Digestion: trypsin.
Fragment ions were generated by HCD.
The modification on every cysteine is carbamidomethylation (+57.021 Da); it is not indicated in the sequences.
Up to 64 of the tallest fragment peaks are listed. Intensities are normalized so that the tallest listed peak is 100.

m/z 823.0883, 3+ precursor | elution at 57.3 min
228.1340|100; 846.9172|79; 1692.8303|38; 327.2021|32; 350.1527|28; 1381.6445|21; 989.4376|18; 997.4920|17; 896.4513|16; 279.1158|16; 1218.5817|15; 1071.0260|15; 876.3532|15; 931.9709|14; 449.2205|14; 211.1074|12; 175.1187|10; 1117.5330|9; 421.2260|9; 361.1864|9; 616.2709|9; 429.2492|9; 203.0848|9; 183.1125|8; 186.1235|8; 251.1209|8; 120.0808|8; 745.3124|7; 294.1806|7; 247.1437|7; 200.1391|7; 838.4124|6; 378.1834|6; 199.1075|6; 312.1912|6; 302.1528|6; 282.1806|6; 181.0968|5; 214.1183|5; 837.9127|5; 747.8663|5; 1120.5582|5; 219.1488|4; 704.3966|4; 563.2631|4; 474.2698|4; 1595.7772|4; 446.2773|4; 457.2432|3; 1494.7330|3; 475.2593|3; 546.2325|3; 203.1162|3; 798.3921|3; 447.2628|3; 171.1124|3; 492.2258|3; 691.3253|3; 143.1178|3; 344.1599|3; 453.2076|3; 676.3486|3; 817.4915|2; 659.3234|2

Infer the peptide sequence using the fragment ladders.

The precursor at m/z 823.0883, charge 3+, has a neutral mass of 2466.243 Da.

y series, read from the C-terminus, beginning at water plus a proton (19.018):
y1 175.1187: +156.1009 = R
y3 453.2076: +278.0889 = tentatively D + Y, or F + M, or M + M(+15.99), order unknown
y4 616.2709: +163.0633 = Y
y5 745.3124: +129.0415 = E
y6 876.3532: +131.0408 = M
y7 989.4376: +113.0844 = L/I
y8 1117.5330: +128.0954 = K
y9 1218.5817: +101.0487 = T
y10 1381.6445: +163.0628 = Y
y11 1494.7330: +113.0885 = L/I
y12 1595.7772: +101.0442 = T
y13 1692.8303: +97.0531 = P
From the end of the y ladder to the whole peptide (MH+): 774.42 = a gap, not read here

The b-ion series, read from the N-terminus, with a start of 1.007 (one proton):
b2 228.1340: +227.1267 = tentatively A + R, or L/I + N, or Q + V, order unknown
b3 327.2021: +99.0681 = V
b4 474.2698: +147.0677 = F
b6 676.3486: +202.0788 = tentatively A + M, or D + S, or T + T, order unknown

Joining the ladders at b 676.3486 and y 1692.8303: 99.08 = V

What the steps support is <227.1267>VF<202.0788>VPTLYTKLMEY<278.0889>R; they leave the rest open. Read L as L or I.

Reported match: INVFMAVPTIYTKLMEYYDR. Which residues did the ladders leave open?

Gap 227.1267 -> IN (227.127)
Gap 202.0788 -> MA (202.078)
Gap 278.0889 -> YD (278.090)
The whole peptide comes to 2466.233 Da, against 2466.243 measured.

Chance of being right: 99%
Assigned peaks:
ion	m/z
b2	228.1340
y13²⁺	846.9172
y13	1692.8303
b3	327.2021
FMA internal	350.1527
y10	1381.6445
y7	989.4376
y16²⁺	997.4920
y14²⁺	896.4513
FM internal	279.1158
y9	1218.5817
y17²⁺	1071.0260
y6	876.3532
y15²⁺	931.9709
VFMA internal	449.2205
b2-NH3	211.1074
y1	175.1187
y8	1117.5330
NVF internal	361.1864
y4	616.2709
MA internal	203.0848
NV-CO internal	186.1235
FM-CO internal	251.1209
imm F	120.0808
y5	745.3124
PTI-H2O internal	294.1806
VF internal	247.1437
a2	200.1391
y13-NH3²⁺	838.4124
VFM internal	378.1834
PT internal	199.1075
PTI internal	312.1912
MAV internal	302.1528
PT-H2O internal	181.0968
NV internal	214.1183
y13-H2O²⁺	837.9127
y11²⁺	747.8663
y18²⁺	1120.5582
VF-CO internal	219.1488
PTIYTK internal	704.3966
b4	474.2698
y12	1595.7772
a4	446.2773
b4-NH3	457.2432
y11	1494.7330
y12²⁺	798.3921
AV internal	171.1124
NVFM internal	492.2258
y10²⁺	691.3253
AV-CO internal	143.1178
y3	453.2076
b6	676.3486
b6-NH3	659.3234